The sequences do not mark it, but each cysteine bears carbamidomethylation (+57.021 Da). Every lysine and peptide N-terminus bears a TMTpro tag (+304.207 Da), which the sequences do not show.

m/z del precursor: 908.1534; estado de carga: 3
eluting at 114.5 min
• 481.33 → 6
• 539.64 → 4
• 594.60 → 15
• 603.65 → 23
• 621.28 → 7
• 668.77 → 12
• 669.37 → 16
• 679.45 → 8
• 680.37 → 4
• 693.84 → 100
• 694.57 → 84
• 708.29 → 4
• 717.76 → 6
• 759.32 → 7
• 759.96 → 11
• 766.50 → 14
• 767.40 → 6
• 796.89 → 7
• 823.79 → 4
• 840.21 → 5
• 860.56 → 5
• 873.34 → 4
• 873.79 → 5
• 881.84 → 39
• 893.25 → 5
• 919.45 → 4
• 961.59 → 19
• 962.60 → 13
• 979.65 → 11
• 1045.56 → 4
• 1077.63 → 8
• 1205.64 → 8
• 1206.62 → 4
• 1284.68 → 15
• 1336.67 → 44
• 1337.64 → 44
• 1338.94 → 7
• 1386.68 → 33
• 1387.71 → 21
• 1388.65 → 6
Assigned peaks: 679.45: y3 +PMK; 766.50: y4 +S; 1077.63: y7 +PDV; 1386.68: y10 +PPD; 693.84: y10(2+); 759.32: y11(2+) +M; 881.84: y13(2+) +PF; 1045.56: y16(2+) +LNT; 860.56: b6; 961.59: b7 +T; 481.33: b7(2+); 1205.64: b9 +PF; 603.65: b9(2+); 1336.67: b10 +M; 668.77: b10(2+); 680.37: y3 M+1; 767.40: y4 M+1; 1206.62: b9 M+1; 1337.64: b10 M+1; 1387.71: y10 M+1
Sequences that fit:
1. AVASLNTPFMPPDPDVSPMK | 0.90
Molecular formula: C110[13C]14H198N24[15N]4O35S2; Monoisotopic mass: 2721.4367 Da; Precursor error: +0.6 ppm; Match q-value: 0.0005; Source protein: Bifunctional epoxide hydrolase 2 (Ephx2, P34914); Residues: 352-371; Precursor neutral mass: 2721.438 Da; Order not shown by the fragments: A1-S4, L5-N6, P8-F9, P11-D13, P14-V16, P18-K20

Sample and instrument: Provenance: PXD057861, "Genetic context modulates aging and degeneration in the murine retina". Species of origin: Mus musculus. Sample details: material: retina; mixed conditions: nine mouse strains at 4, 12 and 18 months, both sexes, plus pooled carrier channel. Digestion protease: trypsin. Instrument and fragmentation method: Orbitrap Eclipse, CID. Low-resolution MS/MS; allow 0.5 m/z on fragment masses.